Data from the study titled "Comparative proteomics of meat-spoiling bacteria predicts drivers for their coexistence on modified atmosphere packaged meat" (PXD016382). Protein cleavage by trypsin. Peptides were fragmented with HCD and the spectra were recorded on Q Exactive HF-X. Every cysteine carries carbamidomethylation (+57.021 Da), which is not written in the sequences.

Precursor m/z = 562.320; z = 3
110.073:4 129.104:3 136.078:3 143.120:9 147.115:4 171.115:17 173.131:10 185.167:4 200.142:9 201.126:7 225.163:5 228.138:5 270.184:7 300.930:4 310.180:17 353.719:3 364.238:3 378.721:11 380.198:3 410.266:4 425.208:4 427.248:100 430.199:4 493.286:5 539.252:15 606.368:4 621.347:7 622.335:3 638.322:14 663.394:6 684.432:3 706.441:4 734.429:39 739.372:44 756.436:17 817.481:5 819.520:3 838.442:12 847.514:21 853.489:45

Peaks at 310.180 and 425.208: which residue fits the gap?
The residue mass of aspartate (D) is 115.027, which matches the gap of 115.028.

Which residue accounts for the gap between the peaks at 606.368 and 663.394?
A difference of 57.026 is observed; it matches glycine (G), residue mass 57.021.

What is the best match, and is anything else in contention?
LLHELGALVTVNDYK [near certain, 99%]

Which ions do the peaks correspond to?
imm H 110.07, y1-H2O+ 129.10, imm Y 136.08, y1+ 147.12, y2+ 310.18, b3+ 364.24, internal-LHE 380.20, y3+ 425.21, internal-TVND 430.20, b4+ 493.29, y4+ 539.25, b5+ 606.37, y5+ 638.32, b6+ 663.39, b7+ 734.43, y6+ 739.37, a8+ 819.52, y7+ 838.44, b8+ 847.51

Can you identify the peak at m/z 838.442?
At m/z 838.442: y7+, corresponding to the last 7 residues (VTVNDYK), charge 1+.